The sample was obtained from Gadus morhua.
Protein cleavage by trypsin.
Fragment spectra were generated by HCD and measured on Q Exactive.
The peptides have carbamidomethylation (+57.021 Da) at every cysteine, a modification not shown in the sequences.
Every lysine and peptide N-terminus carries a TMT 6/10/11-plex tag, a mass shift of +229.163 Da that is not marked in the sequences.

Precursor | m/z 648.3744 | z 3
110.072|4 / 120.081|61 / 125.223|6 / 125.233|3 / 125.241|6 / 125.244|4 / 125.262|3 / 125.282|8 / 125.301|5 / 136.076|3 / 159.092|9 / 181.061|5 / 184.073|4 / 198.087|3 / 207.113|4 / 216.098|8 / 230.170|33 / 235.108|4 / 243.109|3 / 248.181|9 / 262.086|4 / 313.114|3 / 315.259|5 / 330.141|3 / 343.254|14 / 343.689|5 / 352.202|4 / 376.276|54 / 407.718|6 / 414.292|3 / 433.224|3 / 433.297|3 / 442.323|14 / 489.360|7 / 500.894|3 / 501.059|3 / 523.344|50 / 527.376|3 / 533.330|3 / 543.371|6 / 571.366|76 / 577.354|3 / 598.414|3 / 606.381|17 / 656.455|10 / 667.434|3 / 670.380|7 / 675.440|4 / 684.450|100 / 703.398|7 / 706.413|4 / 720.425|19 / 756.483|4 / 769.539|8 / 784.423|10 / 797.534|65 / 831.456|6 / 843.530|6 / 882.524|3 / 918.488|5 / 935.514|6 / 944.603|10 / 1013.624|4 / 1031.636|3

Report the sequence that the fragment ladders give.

With a charge of 3+, the precursor at m/z 648.3744 amounts to 1942.101 Da as a neutral molecule.

y series (read from the C-terminus; start 19.018, water plus a proton):
y1 376.276: +357.258 = K(+229.16)
y2 523.344: +147.068 = F
y3 670.380: +147.036 = M(+15.99)
y4 784.423: +114.043 = N
The whole peptide (MH+) lies 1158.69 above the last y ion, matching a stretch that the mass alone does not identify

With a proton (1.007) as the starting point, the b ladder from the N-terminus reads:
b1 343.254: +342.247 = L/I with the terminal +229.16
b2 442.323: +99.069 = V
b3 571.366: +129.043 = E
b4 684.450: +113.084 = L/I
b5 797.534: +113.084 = L/I
b6 944.603: +147.069 = F
b7 1031.636: +87.033 = S

Across the two ladders, b 1031.636 to the complement of y 784.423: 128.06 = Q

Peptide match LVELIFSQNM(+15.99)FK; calc. mass 1942.100 Da. Caveat: nothing in these steps tells L from I.

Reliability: confident, 99%
Peaks accounted for:
mz,ion
376.276,y1
523.344,y2
670.380,y3
784.423,y4
343.254,b1
442.323,b2
571.366,b3
684.450,b4
797.534,b5
944.603,b6
1031.636,b7
606.381,y3-CH4SO
720.425,y4-CH4SO
935.514,y6-CH4SO
1013.624,b7-H2O
315.259,a1
543.371,a3
656.455,a4
769.539,a5
198.087,SQ-H2O internal
207.113,FS-CO internal
216.098,SQ internal
235.108,FS internal
243.109,QN internal
262.086,NM(+15.99) internal
330.141,SQN internal
120.081,Imm-F
230.170,cleaved tag